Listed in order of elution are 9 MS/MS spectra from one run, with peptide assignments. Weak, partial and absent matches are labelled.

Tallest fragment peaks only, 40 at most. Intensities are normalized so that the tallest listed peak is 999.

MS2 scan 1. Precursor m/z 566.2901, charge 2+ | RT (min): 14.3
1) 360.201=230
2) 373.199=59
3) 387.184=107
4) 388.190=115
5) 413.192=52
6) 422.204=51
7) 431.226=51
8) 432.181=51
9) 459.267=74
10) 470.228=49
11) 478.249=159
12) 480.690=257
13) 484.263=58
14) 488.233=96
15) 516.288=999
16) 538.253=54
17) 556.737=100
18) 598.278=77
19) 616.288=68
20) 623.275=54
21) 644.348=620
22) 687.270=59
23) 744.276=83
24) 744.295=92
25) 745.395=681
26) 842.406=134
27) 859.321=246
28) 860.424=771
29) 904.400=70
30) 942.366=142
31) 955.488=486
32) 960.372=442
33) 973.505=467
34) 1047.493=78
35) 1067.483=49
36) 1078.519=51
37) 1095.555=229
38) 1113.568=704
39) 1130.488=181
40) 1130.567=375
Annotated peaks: nothing assigned
Top hit: no reliable match

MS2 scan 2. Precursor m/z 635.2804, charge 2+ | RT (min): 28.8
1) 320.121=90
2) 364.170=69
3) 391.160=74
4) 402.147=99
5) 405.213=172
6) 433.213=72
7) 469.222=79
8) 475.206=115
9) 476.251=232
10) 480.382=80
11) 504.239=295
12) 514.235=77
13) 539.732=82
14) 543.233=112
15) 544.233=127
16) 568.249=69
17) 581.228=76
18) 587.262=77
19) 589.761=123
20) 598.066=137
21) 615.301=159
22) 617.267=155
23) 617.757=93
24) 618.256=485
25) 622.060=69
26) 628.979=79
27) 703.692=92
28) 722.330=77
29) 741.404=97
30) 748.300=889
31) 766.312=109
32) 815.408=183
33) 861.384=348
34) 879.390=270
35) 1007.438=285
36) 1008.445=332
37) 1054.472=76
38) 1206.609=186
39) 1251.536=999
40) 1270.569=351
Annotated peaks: nothing assigned
Top hit: unassigned

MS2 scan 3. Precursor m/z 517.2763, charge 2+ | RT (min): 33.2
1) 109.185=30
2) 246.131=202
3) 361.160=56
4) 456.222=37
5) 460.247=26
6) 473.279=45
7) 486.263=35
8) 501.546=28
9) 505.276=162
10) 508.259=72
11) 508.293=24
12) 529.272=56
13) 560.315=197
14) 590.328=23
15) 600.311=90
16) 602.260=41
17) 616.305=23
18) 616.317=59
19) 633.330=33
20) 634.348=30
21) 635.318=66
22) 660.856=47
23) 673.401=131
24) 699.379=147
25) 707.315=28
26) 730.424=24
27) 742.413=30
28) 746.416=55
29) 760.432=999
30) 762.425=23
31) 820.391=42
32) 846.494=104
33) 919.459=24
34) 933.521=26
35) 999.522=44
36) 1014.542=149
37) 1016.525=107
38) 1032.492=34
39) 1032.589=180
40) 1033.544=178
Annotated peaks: nothing assigned
Top hit: unassigned

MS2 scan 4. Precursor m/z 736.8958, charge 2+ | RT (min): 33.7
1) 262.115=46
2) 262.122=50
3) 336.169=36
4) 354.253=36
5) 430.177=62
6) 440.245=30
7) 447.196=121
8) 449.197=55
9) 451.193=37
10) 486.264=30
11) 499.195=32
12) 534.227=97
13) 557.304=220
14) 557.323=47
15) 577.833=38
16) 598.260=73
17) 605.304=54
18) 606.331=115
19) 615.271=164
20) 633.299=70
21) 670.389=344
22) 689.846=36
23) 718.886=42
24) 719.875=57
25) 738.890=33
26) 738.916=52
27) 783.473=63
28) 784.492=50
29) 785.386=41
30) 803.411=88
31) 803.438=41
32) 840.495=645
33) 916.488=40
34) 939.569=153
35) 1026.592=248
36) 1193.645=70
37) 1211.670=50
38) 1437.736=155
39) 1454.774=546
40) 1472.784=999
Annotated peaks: {"y8": 840.50, "y9 +V": 939.57, "y10 +S": 1026.59, "y11^2 +Q": 577.83, "b4": 447.20, "b5 +S": 534.23, "b6 +V": 633.30, "b4-17": 430.18, "b12-18^2": 605.30, "p": 1472.78}
Top hit: GNFQSVVHTSLGVK
Estimated confidence: 0.70

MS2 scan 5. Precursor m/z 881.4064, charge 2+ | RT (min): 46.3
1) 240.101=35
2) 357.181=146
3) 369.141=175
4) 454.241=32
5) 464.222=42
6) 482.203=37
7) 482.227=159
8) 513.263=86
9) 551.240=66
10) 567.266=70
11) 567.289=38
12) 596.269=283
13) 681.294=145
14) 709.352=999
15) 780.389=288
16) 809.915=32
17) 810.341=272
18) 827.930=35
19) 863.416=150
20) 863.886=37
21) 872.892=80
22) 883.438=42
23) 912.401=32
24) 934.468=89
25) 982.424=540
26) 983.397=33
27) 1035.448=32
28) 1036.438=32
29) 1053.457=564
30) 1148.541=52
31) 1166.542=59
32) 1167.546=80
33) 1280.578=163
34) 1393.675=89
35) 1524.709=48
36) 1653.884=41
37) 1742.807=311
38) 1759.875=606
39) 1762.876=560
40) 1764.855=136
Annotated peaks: nothing assigned
Top hit: no peptide assigned

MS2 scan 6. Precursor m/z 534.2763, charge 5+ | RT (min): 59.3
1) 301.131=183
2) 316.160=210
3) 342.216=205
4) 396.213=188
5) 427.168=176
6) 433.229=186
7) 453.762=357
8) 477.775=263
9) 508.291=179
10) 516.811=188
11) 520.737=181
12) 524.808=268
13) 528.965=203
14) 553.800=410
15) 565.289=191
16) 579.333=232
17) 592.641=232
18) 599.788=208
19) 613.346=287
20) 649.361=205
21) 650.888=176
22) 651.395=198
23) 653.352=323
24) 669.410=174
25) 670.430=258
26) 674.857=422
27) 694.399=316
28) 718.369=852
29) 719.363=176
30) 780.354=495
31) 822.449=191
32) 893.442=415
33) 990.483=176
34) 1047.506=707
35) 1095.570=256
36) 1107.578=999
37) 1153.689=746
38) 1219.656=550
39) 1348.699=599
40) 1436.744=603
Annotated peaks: nothing assigned
Top hit: not identified

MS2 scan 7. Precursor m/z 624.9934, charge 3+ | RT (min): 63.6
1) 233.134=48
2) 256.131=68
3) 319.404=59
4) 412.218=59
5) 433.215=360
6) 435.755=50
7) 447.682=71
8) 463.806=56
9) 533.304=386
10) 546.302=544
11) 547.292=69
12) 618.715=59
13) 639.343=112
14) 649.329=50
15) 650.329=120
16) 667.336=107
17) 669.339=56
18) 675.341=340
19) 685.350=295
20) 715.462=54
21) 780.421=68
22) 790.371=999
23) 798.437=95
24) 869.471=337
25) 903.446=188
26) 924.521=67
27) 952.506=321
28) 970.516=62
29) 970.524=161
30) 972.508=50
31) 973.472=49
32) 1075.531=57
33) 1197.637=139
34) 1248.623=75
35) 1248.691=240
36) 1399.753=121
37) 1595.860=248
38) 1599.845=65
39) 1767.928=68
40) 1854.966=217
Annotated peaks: nothing assigned
Top hit: no reliable match

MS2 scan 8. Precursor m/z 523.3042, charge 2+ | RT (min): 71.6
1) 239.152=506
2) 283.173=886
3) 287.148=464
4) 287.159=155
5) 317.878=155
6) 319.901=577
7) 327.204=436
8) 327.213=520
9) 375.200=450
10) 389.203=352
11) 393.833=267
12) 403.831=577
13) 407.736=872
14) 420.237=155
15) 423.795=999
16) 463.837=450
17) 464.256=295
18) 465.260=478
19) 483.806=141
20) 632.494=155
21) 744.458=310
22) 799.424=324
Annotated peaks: nothing assigned
Top hit: none found

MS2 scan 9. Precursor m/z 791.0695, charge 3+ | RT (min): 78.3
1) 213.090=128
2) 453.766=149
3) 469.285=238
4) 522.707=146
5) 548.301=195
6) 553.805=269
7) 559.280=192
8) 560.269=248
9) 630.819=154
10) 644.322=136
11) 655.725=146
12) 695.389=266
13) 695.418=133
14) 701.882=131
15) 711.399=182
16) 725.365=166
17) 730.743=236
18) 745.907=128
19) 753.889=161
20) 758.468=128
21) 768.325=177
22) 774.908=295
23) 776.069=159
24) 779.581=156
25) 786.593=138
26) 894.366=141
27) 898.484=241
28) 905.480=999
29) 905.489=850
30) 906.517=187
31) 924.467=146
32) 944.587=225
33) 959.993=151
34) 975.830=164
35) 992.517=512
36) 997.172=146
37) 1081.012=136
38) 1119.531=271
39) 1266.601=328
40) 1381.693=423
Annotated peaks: nothing assigned
Top hit: no peptide assigned

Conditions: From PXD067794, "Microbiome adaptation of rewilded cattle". Taxonomy: Bos taurus. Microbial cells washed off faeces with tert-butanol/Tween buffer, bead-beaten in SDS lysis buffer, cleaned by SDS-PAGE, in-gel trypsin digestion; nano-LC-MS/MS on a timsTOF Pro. The peptides come from proteins digested with trypsin. Tandem mass spectra were obtained on timsTOF Pro.